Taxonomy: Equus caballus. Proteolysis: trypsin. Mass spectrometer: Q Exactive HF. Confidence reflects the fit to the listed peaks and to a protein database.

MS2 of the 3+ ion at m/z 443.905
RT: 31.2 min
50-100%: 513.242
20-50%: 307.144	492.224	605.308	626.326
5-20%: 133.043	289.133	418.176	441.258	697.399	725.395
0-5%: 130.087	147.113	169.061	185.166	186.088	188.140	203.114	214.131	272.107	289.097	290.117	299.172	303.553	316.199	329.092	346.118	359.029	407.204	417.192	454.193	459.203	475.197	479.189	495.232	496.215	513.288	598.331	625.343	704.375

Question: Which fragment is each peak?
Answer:
147.113,y1
307.144,y2
492.224,y4
605.308,y5
704.375,y6
214.131,b1
513.242,b4
626.326,b5
725.395,b6
130.087,y1-NH3
289.133,y2-H2O
290.117,y2-NH3
417.192,y3-H2O
418.176,y3-NH3
475.197,y4-NH3
495.232,b4-H2O
496.215,b4-NH3
598.331,a5
697.399,a6
186.088,internal-GQ
289.097,internal-QC(cam)
299.172,internal-IGQ
346.118,internal-GQC(cam)
459.203,internal-IGQC(cam)
133.043,immonium C(cam)

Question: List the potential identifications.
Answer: (cam)-RPSDIVIGQC(cam)K [90%]